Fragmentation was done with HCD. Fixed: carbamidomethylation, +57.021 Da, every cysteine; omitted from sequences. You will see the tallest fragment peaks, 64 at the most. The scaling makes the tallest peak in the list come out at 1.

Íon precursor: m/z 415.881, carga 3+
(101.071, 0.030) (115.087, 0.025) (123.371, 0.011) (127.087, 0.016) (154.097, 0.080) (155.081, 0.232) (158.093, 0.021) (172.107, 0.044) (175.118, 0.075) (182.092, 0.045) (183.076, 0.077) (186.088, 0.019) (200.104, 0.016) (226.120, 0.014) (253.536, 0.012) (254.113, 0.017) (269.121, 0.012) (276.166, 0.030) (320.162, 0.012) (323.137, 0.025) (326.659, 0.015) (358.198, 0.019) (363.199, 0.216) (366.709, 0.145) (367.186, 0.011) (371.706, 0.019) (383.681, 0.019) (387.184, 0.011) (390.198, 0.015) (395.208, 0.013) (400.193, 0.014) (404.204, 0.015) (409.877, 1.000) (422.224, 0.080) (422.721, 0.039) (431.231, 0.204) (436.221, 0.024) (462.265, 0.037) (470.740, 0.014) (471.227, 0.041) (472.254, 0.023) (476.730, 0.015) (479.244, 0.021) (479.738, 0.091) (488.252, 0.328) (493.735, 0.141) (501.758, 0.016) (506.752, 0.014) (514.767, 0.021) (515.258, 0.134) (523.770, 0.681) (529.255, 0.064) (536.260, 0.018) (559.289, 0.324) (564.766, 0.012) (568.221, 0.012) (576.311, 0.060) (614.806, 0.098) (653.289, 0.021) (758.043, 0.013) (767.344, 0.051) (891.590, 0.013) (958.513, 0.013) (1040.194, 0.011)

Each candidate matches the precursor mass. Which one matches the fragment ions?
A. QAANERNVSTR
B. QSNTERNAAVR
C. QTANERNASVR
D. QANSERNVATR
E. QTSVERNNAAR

Choice A, QAANERNVSTR.

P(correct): 99%
Assignments:
| m/z | ion |
|---|---|
| 101.071 | a1 |
| 158.093 | y1-NH3 |
| 172.107 | a2 |
| 175.118 | y1 |
| 182.092 | b2-H2O |
| 183.076 | b2-NH3 |
| 186.088 | int AN |
| 200.104 | b2 |
| 254.113 | b3-NH3 |
| 276.166 | y2 |
| 326.659 | b6-H2O++ |
| 358.198 | y6-NH3++ |
| 363.199 | y3 |
| 366.709 | y6++ |
| 383.681 | b7-H2O++ |
| 400.193 | int NER |
| 409.877 | precursor-H2O+++ |
| 422.224 | y7-H2O++ |
| 422.721 | y7-NH3++ |
| 431.231 | y7++ |
| 462.265 | y4 |
| 471.227 | int ANER |
| 476.730 | b9-H2O++ |
| 479.244 | y8-H2O++ |
| 479.738 | y8-NH3++ |
| 488.252 | y8++ |
| 514.767 | y9-H2O++ |
| 515.258 | y9-NH3++ |
| 523.770 | y9++ |
| 536.260 | b10++ |
| 559.289 | y10++ |
| 576.311 | y5 |
| 767.344 | b7-NH3 |